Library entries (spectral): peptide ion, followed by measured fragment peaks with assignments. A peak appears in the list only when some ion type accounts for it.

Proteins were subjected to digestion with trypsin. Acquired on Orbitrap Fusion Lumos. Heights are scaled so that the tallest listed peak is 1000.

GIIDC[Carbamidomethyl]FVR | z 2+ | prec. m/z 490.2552
120.080 <105> (F immonium);
143.117 <526> (a2);
158.092 <22> (y1-NH3);
171.112 <138> (b2);
175.119 <175> (y1);
201.122 <39> (internal ID-CO);
229.118 <47> (internal ID);
257.161 <29> (y2-NH3);
274.188 <33> (y2);
276.064 <38> (internal DC[Carbamidomethyl]);
389.150 <31> (internal IDC[Carbamidomethyl]);
404.229 <26> (y3-NH3);
421.255 <81> (y3);
423.133 <28> (internal DC[Carbamidomethyl]F);
564.263 <41> (y4-NH3);
581.286 <604> (y4);
678.305 <18> (y5-H2O);
696.313 <1000> (y5);
792.373 <21> (y6-NH3);
809.396 <878> (y6)
Estimated probability: 99%

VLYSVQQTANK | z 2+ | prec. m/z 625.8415
129.102 <757> (y1-H2O);
130.086 <294> (y1-NH3);
136.075 <655> (Y immonium);
147.112 <546> (y1);
185.165 <780> (a2);
213.159 <401> (b2);
261.156 <121> (y2);
332.193 <90> (y3);
345.178 <224> (y6^2+);
433.238 <203> (y4);
561.300 <193> (y5);
672.329 <232> (y6-NH3);
689.354 <320> (y6);
788.422 <299> (y7);
875.454 <765> (y8);
1038.519 <1000> (y9)
Estimated probability: 99%

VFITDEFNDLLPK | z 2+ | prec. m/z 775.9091
147.112 <140> (y1);
187.144 <99> (internal IT-CO);
215.139 <133> (internal IT);
217.082 <60> (internal TD);
219.149 <1000> (a2);
226.155 <118> (y2-H2O);
229.118 <50> (internal DL);
233.164 <138> (internal FI-CO);
244.165 <582> (y2);
245.076 <92> (internal DE);
247.144 <737> (b2);
261.159 <61> (internal FI);
330.167 <51> (internal ITD);
343.161 <113> (internal NDL);
357.249 <141> (y3);
360.228 <47> (b3);
377.146 <156> (internal FND);
456.242 <45> (internal NDLL);
459.209 <52> (internal ITDE);
470.332 <90> (y4);
490.228 <51> (internal FNDL);
493.195 <67> (internal TDEF);
506.186 <82> (internal DEFN);
558.284 <51> (b5-H2O);
699.398 <58> (y6);
846.471 <113> (y7);
975.503 <103> (y8);
1090.535 <188> (y9);
1191.586 <454> (y10);
1304.665 <201> (y11)
Estimated probability: 99%

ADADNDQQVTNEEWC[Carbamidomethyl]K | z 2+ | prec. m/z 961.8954
159.077 <137> (a2);
159.092 <161> (W immonium);
187.071 <396> (b2);
216.098 <106> (internal TN);
230.077 <159> (internal DN);
240.098 <116> (b3-H2O);
244.093 <184> (internal DQ);
258.109 <125> (b3);
289.133 <139> (y2-H2O);
290.118 <86> (y2-NH3);
301.115 <88> (internal ADN);
302.099 <113> (internal DAD);
307.144 <1000> (y2);
319.123 <85> (internal WC[Carbamidomethyl]-CO);
345.104 <92> (internal DND);
345.141 <122> (a4);
347.119 <203> (internal WC[Carbamidomethyl]);
355.126 <173> (b4-H2O);
358.137 <82> (internal NDQ);
372.152 <82> (internal DQQ);
373.137 <307> (b4);
416.142 <191> (internal DADN);
469.168 <64> (b5-H2O);
470.154 <125> (b5-NH3);
474.184 <239> (internal TNEE);
487.182 <82> (b5);
493.224 <798> (y3);
584.198 <115> (b6-H2O);
585.183 <204> (b6-NH3);
602.209 <200> (b6);
604.255 <216> (y4-H2O);
622.267 <407> (y4);
712.258 <62> (b7-H2O);
713.241 <102> (b7-NH3);
730.266 <95> (b7);
733.299 <167> (y5-H2O);
751.308 <320> (y5);
848.329 <96> (y6-NH3);
858.326 <82> (b8);
865.349 <419> (y6);
966.400 <951> (y7);
1065.468 <571> (y8);
1176.502 <277> (y9-NH3);
1193.525 <168> (y9);
1303.565 <63> (y10-H2O);
1304.568 <96> (y10-NH3)
Estimated probability: 99%